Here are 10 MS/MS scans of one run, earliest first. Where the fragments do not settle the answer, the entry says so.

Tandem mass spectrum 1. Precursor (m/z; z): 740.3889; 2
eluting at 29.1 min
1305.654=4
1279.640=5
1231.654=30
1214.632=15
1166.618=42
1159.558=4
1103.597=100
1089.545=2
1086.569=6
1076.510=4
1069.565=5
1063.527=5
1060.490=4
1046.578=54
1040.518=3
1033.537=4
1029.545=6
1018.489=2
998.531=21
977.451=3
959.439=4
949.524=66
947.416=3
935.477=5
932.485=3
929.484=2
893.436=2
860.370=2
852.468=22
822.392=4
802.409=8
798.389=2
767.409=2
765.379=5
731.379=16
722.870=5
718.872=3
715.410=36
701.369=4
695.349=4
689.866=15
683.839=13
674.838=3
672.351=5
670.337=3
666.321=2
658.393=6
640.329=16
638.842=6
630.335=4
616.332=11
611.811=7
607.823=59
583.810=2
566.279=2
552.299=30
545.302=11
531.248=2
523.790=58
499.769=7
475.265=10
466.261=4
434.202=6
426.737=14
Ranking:
1. TFQGPPHGIQVE[Methyl]R - fairly high
Annotated peaks: 1103.597 y10, 949.524 y8, 607.823 y11-NH3 2+, 523.790 y9 2+, 1046.578 y9, 715.410 y6, 552.299 y10 2+, 1231.654 y11, 852.468 y7, 731.379 precursor-H2O 2+, 1214.632 y11-NH3, 689.866 y12 2+, 426.737 y7 2+, 616.332 y11 2+, 545.302 y4, 475.265 y8 2+, 1086.569 y10-NH3, 434.202 b4, 1029.545 y9-NH3, 658.393 y5, 1063.527 b10, 935.477 b9, 765.379 b7, 822.392 b8, 1305.654 b12, 630.335 int(PPHGIQ), 466.261 y8-H2O 2+, 932.485 y8-NH3, 531.248 b5

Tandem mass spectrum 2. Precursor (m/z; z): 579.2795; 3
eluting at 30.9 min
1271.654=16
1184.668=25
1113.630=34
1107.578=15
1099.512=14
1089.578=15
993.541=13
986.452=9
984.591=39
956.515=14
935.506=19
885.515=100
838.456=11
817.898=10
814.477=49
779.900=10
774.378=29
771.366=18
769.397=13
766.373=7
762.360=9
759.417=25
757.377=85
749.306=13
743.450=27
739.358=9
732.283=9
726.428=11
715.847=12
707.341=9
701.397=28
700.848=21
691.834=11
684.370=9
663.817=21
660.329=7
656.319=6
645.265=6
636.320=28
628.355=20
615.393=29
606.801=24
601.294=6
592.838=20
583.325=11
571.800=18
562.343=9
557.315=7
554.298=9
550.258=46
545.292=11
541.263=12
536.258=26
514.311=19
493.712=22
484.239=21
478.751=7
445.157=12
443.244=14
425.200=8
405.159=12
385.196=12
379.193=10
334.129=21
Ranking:
1. TSFEEWAKPGH[Carbamidomethyl]FSR - medium
Annotated peaks: 757.377 y6, 774.378 y12 2+, 636.320 y10 2+, 700.848 y11 2+, 571.800 y9 2+, 1271.654 y10, 443.244 y7 2+, 956.515 y8, 691.834 y11-H2O 2+, 379.193 y6 2+, 817.898 y13 2+, 739.358 y6-H2O, 478.751 y8 2+, 660.329 y5

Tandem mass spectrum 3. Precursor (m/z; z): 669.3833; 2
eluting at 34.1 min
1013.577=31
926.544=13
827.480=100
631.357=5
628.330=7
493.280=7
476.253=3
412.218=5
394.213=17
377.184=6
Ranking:
1. NPLSVPVGGATLGR - fairly high
Annotated peaks: 827.480 y9, 1013.577 y11, 394.213 b4-H2O, 926.544 y10, 493.280 b5-H2O, 412.218 b4, 631.357 y7

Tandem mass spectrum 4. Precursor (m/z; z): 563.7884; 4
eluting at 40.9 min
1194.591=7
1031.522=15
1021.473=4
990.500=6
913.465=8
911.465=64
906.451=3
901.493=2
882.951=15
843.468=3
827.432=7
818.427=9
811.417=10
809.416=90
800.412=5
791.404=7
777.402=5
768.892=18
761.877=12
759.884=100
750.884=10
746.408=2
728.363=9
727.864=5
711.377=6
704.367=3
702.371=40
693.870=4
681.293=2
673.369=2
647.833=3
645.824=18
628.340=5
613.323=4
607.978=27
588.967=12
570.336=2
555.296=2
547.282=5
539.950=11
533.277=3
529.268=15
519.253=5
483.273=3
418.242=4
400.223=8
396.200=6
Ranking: no confident match

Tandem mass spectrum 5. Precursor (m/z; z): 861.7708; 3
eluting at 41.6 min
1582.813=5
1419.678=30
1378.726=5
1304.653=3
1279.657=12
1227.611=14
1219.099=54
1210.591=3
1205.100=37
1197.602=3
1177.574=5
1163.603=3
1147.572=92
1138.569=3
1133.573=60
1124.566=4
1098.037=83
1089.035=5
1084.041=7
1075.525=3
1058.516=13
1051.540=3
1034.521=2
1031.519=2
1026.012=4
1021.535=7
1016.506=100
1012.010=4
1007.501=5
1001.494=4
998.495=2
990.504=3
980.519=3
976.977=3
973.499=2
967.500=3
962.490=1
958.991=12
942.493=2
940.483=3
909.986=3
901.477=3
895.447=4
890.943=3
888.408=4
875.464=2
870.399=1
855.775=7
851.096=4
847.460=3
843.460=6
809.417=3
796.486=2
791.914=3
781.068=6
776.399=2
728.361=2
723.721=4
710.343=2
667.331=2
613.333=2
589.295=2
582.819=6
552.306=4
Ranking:
1. LEGDRESTLGFVDLLRDDYVE[Methyl]K - fairly high
Annotated peaks: 1016.506 b18 2+, 1147.572 b20 2+, 1098.037 b19 2+, 1133.573 y19-H2O 2+, 1219.099 b21 2+, 1419.678 b13, 1058.516 b10, 1279.657 y10, 958.991 b17 2+, 855.775 precursor-H2O 3+, 582.819 y9 2+, 781.068 y20 3+, 1007.501 b18-H2O 2+, 1089.035 b19-H2O 2+, 1378.726 y11, 1582.813 y13, 1001.494 b9, 552.306 y4, 888.408 b8, 1304.653 b12, 1138.569 b20-H2O 2+, 1210.591 b21-NH3 2+, 1051.540 y8, 901.477 b16 2+, 791.914 y13 2+, 667.331 y5, 710.343 b13 2+, 942.493 y16 2+, 973.499 a9, 998.495 y17-NH3 2+, 1034.521 y8-NH3, 870.399 b8-H2O

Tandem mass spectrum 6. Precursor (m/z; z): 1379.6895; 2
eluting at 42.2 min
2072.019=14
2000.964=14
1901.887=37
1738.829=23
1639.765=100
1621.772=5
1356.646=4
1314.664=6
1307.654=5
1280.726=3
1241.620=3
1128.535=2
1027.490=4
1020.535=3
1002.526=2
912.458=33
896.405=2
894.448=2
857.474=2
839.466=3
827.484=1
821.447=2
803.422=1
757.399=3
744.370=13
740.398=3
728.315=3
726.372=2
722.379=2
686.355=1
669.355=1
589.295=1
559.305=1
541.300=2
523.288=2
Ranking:
1. GSITSIQAVYVPADDLTDPAPATTFAH - high
Annotated peaks: 1639.765 y16, 1901.887 y18, 912.458 y9, 1738.829 y17, 2072.019 y20, 2000.964 y19, 744.370 y7, 1307.654 y25 2+, 1356.646 y13, 1027.490 y10, 1241.620 y12, 839.466 b9-H2O, 1020.535 b10, 740.398 b8-H2O, 857.474 b9, 1002.526 b10-H2O, 1128.535 y11, 894.448 y9-H2O, 541.300 b6-H2O, 559.305 b6, 669.355 b7-H2O, 589.295 int(PATTFA)

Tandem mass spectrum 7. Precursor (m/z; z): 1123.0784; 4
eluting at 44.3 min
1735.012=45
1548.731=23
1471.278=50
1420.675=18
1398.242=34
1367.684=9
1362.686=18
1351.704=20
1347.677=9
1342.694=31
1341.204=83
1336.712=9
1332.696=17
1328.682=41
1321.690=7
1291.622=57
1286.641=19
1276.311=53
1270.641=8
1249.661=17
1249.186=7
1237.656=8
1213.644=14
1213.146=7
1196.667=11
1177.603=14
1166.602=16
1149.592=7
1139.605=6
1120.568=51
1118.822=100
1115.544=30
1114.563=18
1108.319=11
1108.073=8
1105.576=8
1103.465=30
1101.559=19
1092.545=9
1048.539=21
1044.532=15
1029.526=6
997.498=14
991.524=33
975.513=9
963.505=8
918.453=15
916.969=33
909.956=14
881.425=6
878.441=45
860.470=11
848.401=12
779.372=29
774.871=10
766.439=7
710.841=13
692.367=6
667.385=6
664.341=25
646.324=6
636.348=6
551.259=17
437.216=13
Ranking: none found

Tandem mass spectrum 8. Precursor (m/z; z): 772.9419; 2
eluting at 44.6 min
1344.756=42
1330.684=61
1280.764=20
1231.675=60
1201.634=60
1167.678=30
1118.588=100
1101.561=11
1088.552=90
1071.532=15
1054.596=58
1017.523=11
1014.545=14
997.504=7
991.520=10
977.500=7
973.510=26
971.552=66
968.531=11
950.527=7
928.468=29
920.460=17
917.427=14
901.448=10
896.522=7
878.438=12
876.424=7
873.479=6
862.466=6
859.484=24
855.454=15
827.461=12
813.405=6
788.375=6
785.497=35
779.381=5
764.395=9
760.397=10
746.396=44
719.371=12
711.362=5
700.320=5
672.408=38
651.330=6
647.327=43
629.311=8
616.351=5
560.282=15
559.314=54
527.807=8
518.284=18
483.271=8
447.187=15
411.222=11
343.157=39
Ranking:
1. TVLIM[Oxidation]E[Carbamidomethyl]LINNIAK - medium
Annotated peaks: 1118.588 y9, 971.552 y8, 1231.675 y10, 1054.596 y9-CH4SO, 559.314 y5, 1344.756 y11, 672.408 y6, 785.497 y7, 1167.678 y10-CH4SO, 1280.764 y11-CH4SO, 855.454 b7-H2O, 1101.561 y9-NH3, 760.397 b6, 873.479 b7, 616.351 y10 2+

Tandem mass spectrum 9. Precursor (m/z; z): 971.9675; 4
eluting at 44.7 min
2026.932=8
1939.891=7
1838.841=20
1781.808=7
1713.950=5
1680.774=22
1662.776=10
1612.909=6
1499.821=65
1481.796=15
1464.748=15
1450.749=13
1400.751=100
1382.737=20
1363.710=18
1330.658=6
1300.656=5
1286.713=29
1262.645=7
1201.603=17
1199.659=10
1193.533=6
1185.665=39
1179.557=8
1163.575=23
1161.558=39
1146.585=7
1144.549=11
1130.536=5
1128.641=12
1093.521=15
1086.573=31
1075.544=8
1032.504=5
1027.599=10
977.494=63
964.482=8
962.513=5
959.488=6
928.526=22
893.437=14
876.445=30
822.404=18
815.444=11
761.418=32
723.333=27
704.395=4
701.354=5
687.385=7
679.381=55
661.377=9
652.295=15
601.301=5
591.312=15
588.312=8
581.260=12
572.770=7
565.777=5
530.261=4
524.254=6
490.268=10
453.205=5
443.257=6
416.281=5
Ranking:
1. VTPQPGVPPEEAGAAVAAESSTGTWTTEWTDGLTSLDR - low
Annotated peaks: 977.494 y9, 679.381 b7, 761.418 y7, 876.445 y8, 1163.575 y10, 1680.774 y14, 1838.841 y16, 591.312 y5, 581.260 int(PPEEAG), 1662.776 y14-H2O, 490.268 y4, 661.377 b7-H2O, 2026.932 y18, 1781.808 y15, 1939.891 y17, 1330.658 b14, 959.488 y9-H2O, 704.395 y6

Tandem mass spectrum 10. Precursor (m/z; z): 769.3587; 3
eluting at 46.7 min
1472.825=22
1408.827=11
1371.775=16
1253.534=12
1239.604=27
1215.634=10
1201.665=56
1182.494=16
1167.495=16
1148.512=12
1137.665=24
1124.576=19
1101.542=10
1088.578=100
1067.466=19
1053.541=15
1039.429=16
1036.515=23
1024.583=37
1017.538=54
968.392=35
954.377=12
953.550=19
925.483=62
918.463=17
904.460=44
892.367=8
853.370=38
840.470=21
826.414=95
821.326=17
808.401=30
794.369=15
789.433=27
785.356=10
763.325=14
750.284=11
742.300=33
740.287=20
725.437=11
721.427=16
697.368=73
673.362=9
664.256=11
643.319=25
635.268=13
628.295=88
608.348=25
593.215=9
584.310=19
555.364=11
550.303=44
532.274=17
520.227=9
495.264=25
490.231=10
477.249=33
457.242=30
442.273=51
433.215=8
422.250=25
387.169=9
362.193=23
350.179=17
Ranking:
1. DVFAGIDPDLDAQVEFGAFQK + an aluminium ion in place of three protons (+23.958 Da) (site open) - fairly high
Annotated peaks: 826.414 y7, 697.368 y6, 925.483 y8, 550.303 y5, 742.300 b7, 808.401 y7-H2O, 1239.604 y11, 1036.515 y9-NH3, 1124.576 y10, 1067.466 b10, 1182.494 b11, 1053.541 y9, 954.377 b9, 1253.534 b12, 490.231 b5

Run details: The specimen is from Arabidopsis thaliana. Sample details: strain: Col-0; time: 2.5 weeks growth; medium: soil, 16 hour photoperiod. Protein cleavage by trypsin. Data acquired on Q Exactive.